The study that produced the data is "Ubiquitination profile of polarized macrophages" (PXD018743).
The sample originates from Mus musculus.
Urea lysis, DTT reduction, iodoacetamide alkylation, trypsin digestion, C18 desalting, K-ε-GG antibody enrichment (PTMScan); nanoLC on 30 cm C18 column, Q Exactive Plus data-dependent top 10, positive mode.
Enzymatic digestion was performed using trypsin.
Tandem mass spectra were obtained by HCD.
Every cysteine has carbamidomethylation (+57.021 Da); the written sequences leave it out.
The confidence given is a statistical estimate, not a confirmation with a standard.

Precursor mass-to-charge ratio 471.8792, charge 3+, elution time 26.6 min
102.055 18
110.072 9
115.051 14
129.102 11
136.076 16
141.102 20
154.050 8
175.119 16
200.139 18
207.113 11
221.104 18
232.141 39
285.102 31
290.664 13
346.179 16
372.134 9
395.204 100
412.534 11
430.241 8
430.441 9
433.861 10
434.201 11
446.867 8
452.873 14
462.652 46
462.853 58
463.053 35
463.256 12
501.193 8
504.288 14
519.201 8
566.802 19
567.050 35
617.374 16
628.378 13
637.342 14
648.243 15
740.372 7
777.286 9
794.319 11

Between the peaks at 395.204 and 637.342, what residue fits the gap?
With a residue mass of 242.138, lysine (K) with a diglycine remnant of ubiquitin matches the gap of 242.138.

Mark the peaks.
y1 175.119; y2 232.141; y3 395.204; y4 637.342; b2 285.102; b3 372.134; b4 519.201; b5 648.243; b6 777.286; b2-CH4SO 221.104; b4-H2O 501.193; imm. E 102.055; imm. H 110.072; imm. Y 136.076

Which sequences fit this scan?
M[Oxidation]HSFEEK[GG]YGR
ID confidence: confident

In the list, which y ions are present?
y1, y2, y3 and y4.

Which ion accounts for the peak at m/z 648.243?
The peak at m/z 648.243 belongs to b5, i.e. the first 5 residues (MHSFE), charge 1+.